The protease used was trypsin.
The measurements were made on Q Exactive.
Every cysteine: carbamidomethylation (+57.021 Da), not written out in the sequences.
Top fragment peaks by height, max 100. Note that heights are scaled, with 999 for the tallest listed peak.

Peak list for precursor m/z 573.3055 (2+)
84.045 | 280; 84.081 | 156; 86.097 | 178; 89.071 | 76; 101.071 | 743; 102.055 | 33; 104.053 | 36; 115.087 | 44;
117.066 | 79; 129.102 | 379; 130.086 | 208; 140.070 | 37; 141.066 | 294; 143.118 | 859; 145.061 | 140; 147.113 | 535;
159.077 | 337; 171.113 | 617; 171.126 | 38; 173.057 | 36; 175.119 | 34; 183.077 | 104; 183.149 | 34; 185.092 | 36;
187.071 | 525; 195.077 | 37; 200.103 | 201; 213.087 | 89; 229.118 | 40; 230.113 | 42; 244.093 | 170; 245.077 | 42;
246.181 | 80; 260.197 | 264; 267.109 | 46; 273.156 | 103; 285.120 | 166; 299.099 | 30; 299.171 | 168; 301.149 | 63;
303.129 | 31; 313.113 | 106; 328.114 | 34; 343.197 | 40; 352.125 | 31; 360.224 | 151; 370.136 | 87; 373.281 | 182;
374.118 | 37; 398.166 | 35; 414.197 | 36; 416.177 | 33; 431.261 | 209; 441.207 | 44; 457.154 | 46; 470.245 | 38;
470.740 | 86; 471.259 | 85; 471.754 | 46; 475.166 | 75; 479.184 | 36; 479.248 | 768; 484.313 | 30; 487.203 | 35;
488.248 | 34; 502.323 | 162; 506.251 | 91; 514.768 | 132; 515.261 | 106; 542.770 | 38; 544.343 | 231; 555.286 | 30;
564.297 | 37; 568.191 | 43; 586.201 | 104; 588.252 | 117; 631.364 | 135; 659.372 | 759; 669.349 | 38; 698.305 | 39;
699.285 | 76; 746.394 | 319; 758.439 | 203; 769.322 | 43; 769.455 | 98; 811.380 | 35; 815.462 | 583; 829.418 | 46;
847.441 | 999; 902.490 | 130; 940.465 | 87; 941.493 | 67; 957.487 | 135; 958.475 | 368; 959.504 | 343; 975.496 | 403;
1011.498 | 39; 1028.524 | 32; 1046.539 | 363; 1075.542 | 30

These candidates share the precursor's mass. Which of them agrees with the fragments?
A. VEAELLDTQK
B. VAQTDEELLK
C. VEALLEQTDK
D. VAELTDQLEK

VAQTDEELLK, option B. b and y ion matches: 3 for A, 12 for B, 3 for C and 5 for D.

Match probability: 99%
Assignments: y1+ +K (147.113); y2+ +L (260.197); y3+ +L (373.281); y4+ +E (502.323); y5+ +E (631.364); y6+ +D (746.394); y7+ +T (847.441); y8+ +Q (975.496); y8++ (488.248); y9+ +A (1046.539); b2+ +VA (171.113); b3+ +Q (299.171); y1-H2O+ (129.102); y1-NH3+ (130.086); y4-H2O+ (484.313); y8-H2O+ (957.487); y8-NH3+ (958.475); y8-H2O++ (479.248); y9-H2O+ (1028.524); y9-H2O++ (514.768); y9-NH3++ (515.261); a2+ (143.118); precursor-H2O++ (564.297); internal AQ (200.103); internal QT (230.113); internal DE (245.077); internal AQT (301.149); internal DEE (374.118); internal AQTD (416.177); internal TDEE (475.166); internal DEEL (487.203); immonium E-H2O (84.045); immonium K-NH3 (84.081); immonium L/I (86.097); immonium Q (101.071); immonium E (102.055)
Probably co-isolated: ADGSGVDLANVK [z=2] - b2+ (187.071); b3+ (244.093); y2+ (246.181); y3+ (360.224); y4+ (431.261); y5+ (544.343); y6+ (659.372); y7+ (758.439); y8+ (815.462); y9+ (902.490)